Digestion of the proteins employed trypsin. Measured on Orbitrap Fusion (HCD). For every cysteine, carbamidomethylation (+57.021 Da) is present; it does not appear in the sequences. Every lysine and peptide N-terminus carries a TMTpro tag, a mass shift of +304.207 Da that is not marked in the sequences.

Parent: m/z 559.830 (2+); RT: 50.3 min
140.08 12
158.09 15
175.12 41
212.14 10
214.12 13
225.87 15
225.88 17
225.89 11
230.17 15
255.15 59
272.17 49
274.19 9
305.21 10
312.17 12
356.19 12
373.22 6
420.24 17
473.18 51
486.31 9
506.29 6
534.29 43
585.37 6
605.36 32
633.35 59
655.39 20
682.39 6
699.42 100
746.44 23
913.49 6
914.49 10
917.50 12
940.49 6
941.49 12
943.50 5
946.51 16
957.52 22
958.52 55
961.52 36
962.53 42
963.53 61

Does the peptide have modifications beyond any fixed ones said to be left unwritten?
None.

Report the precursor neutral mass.
From (m/z − 1.00728) × 2 we get 1117.645 Da.

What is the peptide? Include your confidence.
#1 DNVITPR - near certain, 99%

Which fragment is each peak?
{"158.09": "y(1)-NH3", "175.12": "y(1)", "214.12": "NV internal", "255.15": "y(2)-NH3", "272.17": "y(2)", "305.21": "cleaved tag", "356.19": "y(3)-NH3", "373.22": "y(3)", "420.24": "b(1)", "486.31": "y(4)", "506.29": "a(2)", "534.29": "b(2)", "585.37": "y(5)", "605.36": "a(3)", "633.35": "b(3)", "682.39": "y(6)-NH3", "699.42": "y(6)", "746.44": "b(4)"}

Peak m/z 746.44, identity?
m/z 746.44 is identified as b(4), representing the first 4 residues (DNVI), charge 1+.

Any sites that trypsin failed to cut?
No missed cleavages.